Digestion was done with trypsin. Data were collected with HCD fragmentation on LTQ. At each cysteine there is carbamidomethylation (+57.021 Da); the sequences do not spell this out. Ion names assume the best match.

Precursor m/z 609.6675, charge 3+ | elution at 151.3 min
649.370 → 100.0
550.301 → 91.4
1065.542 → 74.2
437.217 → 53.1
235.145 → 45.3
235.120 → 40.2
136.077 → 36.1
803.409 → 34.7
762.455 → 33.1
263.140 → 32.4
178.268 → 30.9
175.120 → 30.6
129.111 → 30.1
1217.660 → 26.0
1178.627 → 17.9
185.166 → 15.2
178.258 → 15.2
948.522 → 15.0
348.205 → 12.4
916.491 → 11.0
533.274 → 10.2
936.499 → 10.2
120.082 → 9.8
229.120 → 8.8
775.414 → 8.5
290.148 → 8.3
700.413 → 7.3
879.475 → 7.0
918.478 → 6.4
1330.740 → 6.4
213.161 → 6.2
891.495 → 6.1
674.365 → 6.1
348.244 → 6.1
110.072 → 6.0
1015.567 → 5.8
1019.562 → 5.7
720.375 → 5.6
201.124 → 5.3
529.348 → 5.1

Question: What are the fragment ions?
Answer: y1 +R = 175.120, y2 +D = 290.148, y3 +F = 437.217, y4 +L = 550.301, y5 +V = 649.370, y6 +I = 762.455, y7 +E = 891.495, y8 +G = 948.522, y9 +A = 1019.562, y11 +PT = 1217.660, y12 +L = 1330.740, b2 +YV = 263.140, b8 = 879.475, b9 +G = 936.499, b10 +E = 1065.542, b10^2 = 533.274, b11 +I = 1178.627, a2 = 235.145, IV-CO internal = 185.166, IV internal = 213.161, PH internal = 235.120, PHL internal = 348.205, immonium H = 110.072, immonium F = 120.082, immonium Y = 136.077

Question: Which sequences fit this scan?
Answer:
1. YVPHLPTAGEIVLFDR [near certain, 99%]

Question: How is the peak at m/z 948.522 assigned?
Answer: m/z 948.522 is identified as y8, representing the last 8 residues (GEIVLFDR), charge 1+.

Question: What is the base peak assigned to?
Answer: m/z 649.370 is assigned as y5, that is, the last 5 residues (VLFDR), charge 1+.

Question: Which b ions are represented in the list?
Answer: b2, b8, b9, b10 and b11.